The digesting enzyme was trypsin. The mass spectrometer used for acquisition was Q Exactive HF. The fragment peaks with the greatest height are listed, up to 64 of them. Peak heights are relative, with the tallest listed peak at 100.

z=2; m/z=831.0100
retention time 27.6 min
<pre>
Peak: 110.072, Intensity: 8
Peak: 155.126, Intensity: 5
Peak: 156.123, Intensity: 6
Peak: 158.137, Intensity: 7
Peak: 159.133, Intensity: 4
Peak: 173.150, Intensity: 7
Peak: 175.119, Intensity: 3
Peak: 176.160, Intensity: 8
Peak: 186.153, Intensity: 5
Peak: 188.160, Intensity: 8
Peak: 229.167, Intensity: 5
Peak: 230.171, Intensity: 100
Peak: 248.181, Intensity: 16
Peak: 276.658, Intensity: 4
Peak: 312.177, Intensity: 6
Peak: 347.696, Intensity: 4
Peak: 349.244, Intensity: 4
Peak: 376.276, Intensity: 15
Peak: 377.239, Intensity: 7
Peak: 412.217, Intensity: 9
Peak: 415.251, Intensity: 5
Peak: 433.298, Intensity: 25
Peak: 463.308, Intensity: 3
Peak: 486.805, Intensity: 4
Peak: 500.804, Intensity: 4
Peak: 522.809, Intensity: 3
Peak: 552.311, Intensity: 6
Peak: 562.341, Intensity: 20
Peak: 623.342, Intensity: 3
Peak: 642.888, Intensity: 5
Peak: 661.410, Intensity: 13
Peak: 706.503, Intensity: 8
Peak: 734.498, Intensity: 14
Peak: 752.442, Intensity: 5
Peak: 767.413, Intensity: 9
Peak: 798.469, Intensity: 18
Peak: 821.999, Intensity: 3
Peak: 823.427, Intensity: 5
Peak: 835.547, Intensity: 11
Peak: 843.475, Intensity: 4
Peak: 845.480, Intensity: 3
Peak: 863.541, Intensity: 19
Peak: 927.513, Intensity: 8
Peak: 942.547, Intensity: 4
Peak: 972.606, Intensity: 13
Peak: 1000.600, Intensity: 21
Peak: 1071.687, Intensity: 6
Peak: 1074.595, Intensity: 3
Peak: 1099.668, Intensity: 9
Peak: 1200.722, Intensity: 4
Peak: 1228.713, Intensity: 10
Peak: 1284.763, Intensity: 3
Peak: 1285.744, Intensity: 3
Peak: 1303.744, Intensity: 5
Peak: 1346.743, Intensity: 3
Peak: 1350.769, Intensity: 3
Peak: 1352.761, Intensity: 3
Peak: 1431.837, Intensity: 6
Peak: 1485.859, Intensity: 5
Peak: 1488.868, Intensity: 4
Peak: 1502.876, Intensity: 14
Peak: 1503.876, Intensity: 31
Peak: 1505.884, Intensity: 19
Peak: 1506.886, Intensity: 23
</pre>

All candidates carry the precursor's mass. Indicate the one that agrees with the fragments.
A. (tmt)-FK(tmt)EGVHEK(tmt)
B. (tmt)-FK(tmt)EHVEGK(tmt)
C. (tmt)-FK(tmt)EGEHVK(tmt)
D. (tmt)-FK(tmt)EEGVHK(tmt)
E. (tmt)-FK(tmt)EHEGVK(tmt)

(tmt)-FK(tmt)EHVEGK(tmt), candidate B.

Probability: 99%
Fragment annotation:
376.276  y1
433.298  y2
562.341  y3
661.410  y4
798.469  y5
927.513  y6
1284.763  y7
642.888  y7++
377.239  b1
734.498  b2
863.541  b3
1000.600  b4
500.804  b4++
1099.668  b5
1228.713  b6
1285.744  b7
349.244  a1
706.503  a2
835.547  a3
972.606  a4
1200.722  a6
821.999  precursor-H2O++
110.072  imm H
230.171  intact tag